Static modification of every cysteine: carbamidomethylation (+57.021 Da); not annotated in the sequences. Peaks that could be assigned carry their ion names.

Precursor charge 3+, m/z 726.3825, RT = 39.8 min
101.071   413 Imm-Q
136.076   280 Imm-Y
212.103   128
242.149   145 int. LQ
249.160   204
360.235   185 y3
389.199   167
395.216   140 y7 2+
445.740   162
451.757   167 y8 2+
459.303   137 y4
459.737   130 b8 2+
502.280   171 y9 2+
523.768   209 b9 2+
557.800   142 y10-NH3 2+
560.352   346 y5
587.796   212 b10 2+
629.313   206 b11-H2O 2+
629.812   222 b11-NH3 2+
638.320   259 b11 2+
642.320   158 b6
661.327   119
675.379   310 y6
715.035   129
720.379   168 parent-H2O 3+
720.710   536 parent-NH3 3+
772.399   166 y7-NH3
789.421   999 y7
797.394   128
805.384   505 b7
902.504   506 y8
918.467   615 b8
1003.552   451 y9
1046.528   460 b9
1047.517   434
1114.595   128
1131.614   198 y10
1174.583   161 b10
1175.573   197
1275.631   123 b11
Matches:
* GGEERLYLQQTLNDTVGRK	99%
PTMs: none | Molecular formula: C92H153N29O32 | Share of listed intensity explained: 83% | From protein: Hypoxia-inducible factor 1-alpha inhibitor (HIF1AN, Q9NWT6) | Residues: 139-157 | Order not fixed by the main ion series: G1-L6, G17-K19

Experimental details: Organism of origin: Homo sapiens. Conditions of this sample: strain: HEK293T; medium: DMEM with 10% fetal calf serum and 2 mM glutamine; method: Q Exactive, HCD, label-free. Digestion protease: trypsin. Fragmented using HCD.